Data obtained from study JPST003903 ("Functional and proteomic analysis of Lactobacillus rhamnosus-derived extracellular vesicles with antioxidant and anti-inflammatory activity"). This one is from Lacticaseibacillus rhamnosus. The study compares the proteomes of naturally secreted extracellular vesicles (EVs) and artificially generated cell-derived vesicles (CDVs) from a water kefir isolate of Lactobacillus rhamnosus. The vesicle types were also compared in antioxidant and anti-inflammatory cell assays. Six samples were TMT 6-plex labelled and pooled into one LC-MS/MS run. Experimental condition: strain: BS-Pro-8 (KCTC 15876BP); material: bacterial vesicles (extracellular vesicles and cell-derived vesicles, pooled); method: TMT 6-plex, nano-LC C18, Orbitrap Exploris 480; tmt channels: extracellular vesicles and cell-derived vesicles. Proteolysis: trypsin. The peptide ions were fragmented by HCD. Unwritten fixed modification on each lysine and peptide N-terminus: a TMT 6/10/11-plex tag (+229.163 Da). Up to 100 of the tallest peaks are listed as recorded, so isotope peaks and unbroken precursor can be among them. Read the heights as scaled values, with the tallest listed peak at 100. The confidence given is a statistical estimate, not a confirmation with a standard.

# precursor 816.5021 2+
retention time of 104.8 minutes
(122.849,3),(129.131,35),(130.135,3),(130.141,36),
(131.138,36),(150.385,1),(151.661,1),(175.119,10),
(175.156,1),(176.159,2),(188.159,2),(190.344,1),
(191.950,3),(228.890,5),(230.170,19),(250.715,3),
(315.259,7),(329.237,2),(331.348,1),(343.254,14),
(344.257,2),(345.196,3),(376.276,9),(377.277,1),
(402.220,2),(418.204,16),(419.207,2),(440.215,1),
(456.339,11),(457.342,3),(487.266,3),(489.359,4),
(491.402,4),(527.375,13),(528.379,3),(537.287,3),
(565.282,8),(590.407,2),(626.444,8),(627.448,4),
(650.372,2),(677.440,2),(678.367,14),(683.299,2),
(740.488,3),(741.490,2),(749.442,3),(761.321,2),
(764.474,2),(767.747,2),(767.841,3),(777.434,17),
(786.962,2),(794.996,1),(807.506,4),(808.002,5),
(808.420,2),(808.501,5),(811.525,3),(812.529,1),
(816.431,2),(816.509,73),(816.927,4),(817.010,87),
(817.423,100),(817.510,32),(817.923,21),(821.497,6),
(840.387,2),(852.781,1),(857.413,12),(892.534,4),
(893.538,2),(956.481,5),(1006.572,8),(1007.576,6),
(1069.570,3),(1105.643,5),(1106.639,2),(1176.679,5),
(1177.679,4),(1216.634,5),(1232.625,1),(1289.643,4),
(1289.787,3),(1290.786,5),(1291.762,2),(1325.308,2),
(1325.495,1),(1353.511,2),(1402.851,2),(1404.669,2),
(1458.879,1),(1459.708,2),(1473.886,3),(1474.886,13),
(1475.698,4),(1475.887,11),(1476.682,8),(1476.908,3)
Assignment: ILAVNAGSSTLK
Est. probability: 0.90
Close rivals: none found
Modifications: only the fixed ones | Calculated monoisotopic mass: 1631.0024 Da | Mass error: -7.8 ppm | Intensity explained: 57% | Bonds covered: 11 of 11 | Protein match: Acetate kinase (ackA, A0AAP8J1A5) | Location: 4-15 | Species: Lacticaseibacillus rhamnosus | Precursor neutral mass: 1630.990 Da
Peak labels:
817.010: p^2 isotope
816.509: p^2
131.138: tag reporter
130.141: tag reporter
129.131: tag reporter
817.510: p^2 2nd isotope
230.170: whole tag
343.254: b1
527.375: b3
456.339: b2
376.276: y1
1006.572: y8
626.444: b4
315.259: a1
821.497: y6
1007.576: y8 isotope
1176.679: y10
808.002: p-NH3^2
1105.643: y9
808.501: p-NH3^2 isotope
892.534: y7
627.448: b4 isotope
1177.679: y10 isotope
807.506: p-H2O^2
489.359: y2
811.525: b6
740.488: b5
528.379: b3 isotope
457.342: b2 isotope
130.135: tag reporter
677.440: y4
893.538: y7 isotope
344.257: b1 isotope
590.407: y3
764.474: y5
1106.639: y9 isotope
741.490: b5 isotope
377.277: y1 isotope
812.529: b6 isotope